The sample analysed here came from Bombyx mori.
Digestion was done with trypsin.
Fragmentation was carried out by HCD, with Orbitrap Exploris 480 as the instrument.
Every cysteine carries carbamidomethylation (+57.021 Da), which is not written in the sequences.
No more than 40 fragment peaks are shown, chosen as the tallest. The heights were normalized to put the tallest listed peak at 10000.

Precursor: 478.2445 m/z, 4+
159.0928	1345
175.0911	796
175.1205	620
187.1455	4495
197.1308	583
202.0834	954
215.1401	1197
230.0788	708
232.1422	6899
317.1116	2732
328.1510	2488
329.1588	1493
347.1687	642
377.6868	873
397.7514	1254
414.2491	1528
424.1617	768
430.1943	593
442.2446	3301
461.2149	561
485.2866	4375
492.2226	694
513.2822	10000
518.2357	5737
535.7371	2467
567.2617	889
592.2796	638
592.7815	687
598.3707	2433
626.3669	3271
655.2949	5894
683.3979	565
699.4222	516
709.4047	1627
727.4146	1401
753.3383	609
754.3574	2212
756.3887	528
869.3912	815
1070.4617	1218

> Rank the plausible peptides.
#1 RDGLALTLSNDVHGNDGR (0.99)

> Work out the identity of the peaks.
y1 175.12 | y2 232.14 | y3 347.17 | y4 461.21 | y5 518.24 | y6 655.29 | y6^2 328.15 | y7 754.36 | y7^2 377.69 | y8 869.39 | y9^2 492.22 | y10 1070.46 | y10^2 535.74 | y11^2 592.28 | b3 329.16 | b4 442.24 | b5 513.28 | b6 626.37 | b7 727.41 | b7-H2O 709.40 | a4 414.25 | a5 485.29 | a6 598.37 | a7 699.42 | int(LT-CO) 187.15 | int(LT-H2O) 197.13 | int(SN) 202.08 | int(LT) 215.14 | int(ND) 230.08 | int(SND) 317.11 | int(HGND) 424.16 | int(LSND) 430.19 | y11^2+i 592.78

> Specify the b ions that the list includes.
b3, b4, b5, b6 and b7.

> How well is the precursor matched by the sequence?
The error is +4.5 ppm, given a calculated m/z of 478.2423.